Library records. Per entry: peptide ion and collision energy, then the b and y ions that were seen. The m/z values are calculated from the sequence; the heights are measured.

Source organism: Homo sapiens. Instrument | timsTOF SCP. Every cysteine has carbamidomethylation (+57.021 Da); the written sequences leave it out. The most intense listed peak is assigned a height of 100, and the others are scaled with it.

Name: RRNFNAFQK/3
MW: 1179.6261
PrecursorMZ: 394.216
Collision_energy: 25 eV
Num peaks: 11
344.686 67 b5++
380.204 95 b6++
427.252 86 b3
453.738 61 b7++
493.277 74 y4
517.768 100 b8++
574.321 45 b4
607.320 62 y5
688.364 43 b5
759.401 55 b6
906.469 37 b7

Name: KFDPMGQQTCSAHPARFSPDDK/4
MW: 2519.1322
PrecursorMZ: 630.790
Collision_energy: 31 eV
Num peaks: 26
262.140 33 y2
310.149 79 b5++
338.660 63 b6++
377.167 55 y3
391.198 20 b3
402.689 100 b7++
466.718 91 b8++
474.219 6 y4
488.250 39 b4
516.759 59 y9++
585.289 59 y10++
619.291 40 b5
620.807 56 y11++
664.323 50 y12++
676.292 27 b12++
676.312 35 b6
708.320 46 y6
744.338 50 y13++
744.822 13 b13++
794.862 53 y14++
804.371 63 b7
858.892 51 y15++
932.429 29 b8
951.432 42 y17++
1032.511 39 y9
1033.477 36 b9

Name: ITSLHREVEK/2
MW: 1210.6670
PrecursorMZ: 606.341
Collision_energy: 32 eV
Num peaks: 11
302.171 68 b3
375.224 100 y3
504.266 50 y4
552.314 64 b5
660.367 50 y5
797.426 51 y6
837.458 74 b7
910.510 86 y7
997.543 55 y8
1065.569 40 b9
1098.590 40 y9

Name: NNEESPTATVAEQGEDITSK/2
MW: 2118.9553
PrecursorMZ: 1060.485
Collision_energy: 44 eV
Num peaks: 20
229.093 36 b2
335.193 51 y3
358.136 42 b3
448.277 44 y4
487.178 10 b4
563.304 54 y5
574.210 100 b5
671.263 39 b6
692.346 28 y6
749.368 35 y7
772.311 29 b7
843.348 26 b8
877.426 36 y8
944.396 22 b9
1006.469 37 y9
1043.464 30 b10
1077.506 35 y10
1277.622 31 y12
1348.659 25 y13
1633.792 20 y16

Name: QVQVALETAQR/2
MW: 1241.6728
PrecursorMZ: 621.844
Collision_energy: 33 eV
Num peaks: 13
228.134 14 b2
303.178 19 y2
356.193 33 b3
374.215 17 y3
455.261 23 b4
475.262 44 y4
526.298 21 b5
604.305 41 y5
717.389 43 y6
788.426 100 y7
887.495 27 y8
1015.553 38 y9
1114.621 8 y10

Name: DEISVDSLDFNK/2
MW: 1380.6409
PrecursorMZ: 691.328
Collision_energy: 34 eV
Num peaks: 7
245.077 60 b2
358.161 52 b3
408.224 64 y3
723.367 53 y6
838.394 95 y7
937.463 100 y8
1024.495 93 y9

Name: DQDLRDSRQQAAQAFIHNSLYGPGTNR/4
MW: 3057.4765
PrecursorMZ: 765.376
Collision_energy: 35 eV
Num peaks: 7
601.305 58 y6
692.832 32 b12++
743.332 50 b6
764.369 100 y7
908.958 30 y17++
922.456 48 b16++
964.485 49 y9

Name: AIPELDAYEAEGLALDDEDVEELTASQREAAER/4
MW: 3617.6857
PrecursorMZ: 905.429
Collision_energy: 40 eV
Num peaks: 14
411.224 74 b4
616.323 100 y11++
680.844 75 y12++
745.366 47 y13++
794.900 86 y14++
852.413 78 y15++
873.435 45 b8
974.448 81 y17++
1031.962 82 y18++
1088.504 47 y19++
1124.022 43 y20++
1259.579 42 b12
1372.663 40 b13
1588.792 7 y14

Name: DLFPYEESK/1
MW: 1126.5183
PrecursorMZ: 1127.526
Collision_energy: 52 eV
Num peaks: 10
363.187 66 y3
376.187 53 b3
492.230 45 y4
636.303 56 b5
752.346 100 y6
765.345 40 b6
894.388 38 b7
899.415 38 y7
981.420 44 b8
1012.499 30 y8

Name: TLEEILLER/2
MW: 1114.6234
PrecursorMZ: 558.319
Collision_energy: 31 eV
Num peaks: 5
344.182 100 b3
530.330 71 y4
699.392 71 b6
772.456 81 y6
901.499 56 y7

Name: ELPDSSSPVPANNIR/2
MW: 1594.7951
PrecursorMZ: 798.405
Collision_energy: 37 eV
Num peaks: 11
288.203 80 y2
516.289 38 y4
542.246 91 b5
587.326 32 y5
684.379 100 y6
716.310 34 b7
783.447 46 y7
880.500 80 y8
912.431 53 b9
967.532 29 y9
1141.596 28 y11

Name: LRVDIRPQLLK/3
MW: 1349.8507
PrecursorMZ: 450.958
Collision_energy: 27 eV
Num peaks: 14
260.197 28 y2
270.192 21 b2
373.281 21 y3
377.240 82 b6++
425.767 32 b7++
434.292 49 y7++
484.288 90 b4
489.796 100 b8++
541.340 30 y9++
546.338 34 b9++
597.372 14 b5
598.392 17 y5
602.880 40 b10++
982.604 11 y8

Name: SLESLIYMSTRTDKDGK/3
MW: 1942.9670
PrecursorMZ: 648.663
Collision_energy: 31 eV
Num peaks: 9
281.645 100 y5++
319.161 50 y3
330.166 54 b3
447.256 48 y4
643.366 69 b6
707.853 49 y12++
764.395 75 y13++
807.911 62 y14++
872.433 87 y15++

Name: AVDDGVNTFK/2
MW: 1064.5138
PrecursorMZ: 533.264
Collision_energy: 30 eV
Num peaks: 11
286.140 40 b3
294.181 65 y2
395.229 46 y3
458.188 59 b5
509.272 48 y4
608.340 48 y5
665.362 62 y6
772.347 35 b8
780.389 52 y7
895.416 100 y8
919.416 40 b9